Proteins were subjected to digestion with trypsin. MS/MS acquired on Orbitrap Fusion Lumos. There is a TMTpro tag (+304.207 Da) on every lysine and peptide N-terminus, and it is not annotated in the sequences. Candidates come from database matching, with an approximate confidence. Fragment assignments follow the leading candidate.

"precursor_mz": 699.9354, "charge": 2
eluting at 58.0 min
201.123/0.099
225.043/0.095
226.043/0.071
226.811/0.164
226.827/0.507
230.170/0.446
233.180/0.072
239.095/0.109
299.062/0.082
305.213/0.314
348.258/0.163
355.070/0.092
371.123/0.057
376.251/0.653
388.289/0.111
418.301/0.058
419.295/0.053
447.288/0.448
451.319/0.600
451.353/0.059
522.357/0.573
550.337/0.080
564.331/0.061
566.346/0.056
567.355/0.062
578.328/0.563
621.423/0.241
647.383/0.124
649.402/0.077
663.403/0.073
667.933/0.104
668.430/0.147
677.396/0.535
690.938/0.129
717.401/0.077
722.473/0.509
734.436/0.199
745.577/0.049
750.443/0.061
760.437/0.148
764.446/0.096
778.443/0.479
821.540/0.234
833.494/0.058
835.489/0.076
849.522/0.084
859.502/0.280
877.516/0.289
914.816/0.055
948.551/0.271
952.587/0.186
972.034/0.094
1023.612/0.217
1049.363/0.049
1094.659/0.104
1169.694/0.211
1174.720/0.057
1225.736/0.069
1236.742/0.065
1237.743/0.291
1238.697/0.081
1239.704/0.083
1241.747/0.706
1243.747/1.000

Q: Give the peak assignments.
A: y1 +K 451.32, y2 +A 522.36, y3 +V 621.42, y4 +T 722.47, y5 +V 821.54, y6 +M 952.59, y7 +A 1023.61, b1 +A 376.25, b2 +A 447.29, b3 +M 578.33, b4 +V 677.40, b5 +T 778.44, b6 +V 877.52, b7 +A 948.55, b5-H2O 760.44, b6-H2O 859.50, a1 348.26, a2 419.30, a3 550.34, a4 649.40, a6 849.52, int VT 201.12, whole tag 305.21

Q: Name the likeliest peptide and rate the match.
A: AAMVTVAK
How sure: firm, 99%

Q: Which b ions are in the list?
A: b1, b2, b3, b4, b5, b6 and b7.